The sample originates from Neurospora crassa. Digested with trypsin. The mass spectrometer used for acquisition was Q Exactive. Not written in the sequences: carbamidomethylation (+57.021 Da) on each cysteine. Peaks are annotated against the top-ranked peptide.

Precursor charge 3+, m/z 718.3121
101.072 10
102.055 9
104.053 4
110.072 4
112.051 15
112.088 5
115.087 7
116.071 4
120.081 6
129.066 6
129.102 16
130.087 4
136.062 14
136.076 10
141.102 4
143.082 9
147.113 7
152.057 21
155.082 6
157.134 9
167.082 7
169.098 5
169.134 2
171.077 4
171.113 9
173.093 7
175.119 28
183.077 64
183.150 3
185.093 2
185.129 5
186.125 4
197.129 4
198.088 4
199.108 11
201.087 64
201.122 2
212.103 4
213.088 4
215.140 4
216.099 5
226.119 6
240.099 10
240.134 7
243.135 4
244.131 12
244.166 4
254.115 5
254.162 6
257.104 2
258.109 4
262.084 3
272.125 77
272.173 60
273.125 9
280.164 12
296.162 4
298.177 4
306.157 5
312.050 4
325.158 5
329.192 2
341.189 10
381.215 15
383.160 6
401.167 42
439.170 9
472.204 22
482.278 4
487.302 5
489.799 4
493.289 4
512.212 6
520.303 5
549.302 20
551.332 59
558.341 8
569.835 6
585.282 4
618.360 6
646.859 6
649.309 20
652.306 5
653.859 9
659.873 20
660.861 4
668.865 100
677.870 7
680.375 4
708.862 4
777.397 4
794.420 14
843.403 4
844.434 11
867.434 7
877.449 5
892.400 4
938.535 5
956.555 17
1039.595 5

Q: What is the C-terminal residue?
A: Arginine (R)

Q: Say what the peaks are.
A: 101.072 -> imm. Q; 102.055 -> a1; 104.053 -> imm. M; 112.088 -> imm. R-17; 115.087 -> internal AA-28; 143.082 -> internal AA; 157.134 -> internal AI-28; 173.093 -> a2; 175.119 -> y1; 183.077 -> b2-18; 185.129 -> internal AI; 198.088 -> internal QS-18; 201.087 -> b2; 215.140 -> internal IE-28; 216.099 -> internal QS; 240.099 -> internal EQ-18; 243.135 -> internal IE; 244.131 -> a3; 254.115 -> b3-18; 254.162 -> y2-18; 258.109 -> internal EQ; 262.084 -> internal M[Oxidation]N; 272.125 -> b3; 272.173 -> y2; 325.158 -> y5^2; 341.189 -> y3-98; 383.160 -> b4-18; 401.167 -> b4; 439.170 -> y3; 472.204 -> b5; 551.332 -> y5-98; 585.282 -> b6; 649.309 -> y5; 680.375 -> y6-98; 794.420 -> y7-98; 892.400 -> y7

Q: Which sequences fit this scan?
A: [Acetyl]-SAAEAIEQSNAM[Oxidation]NEPIS[Phospho]PR 99%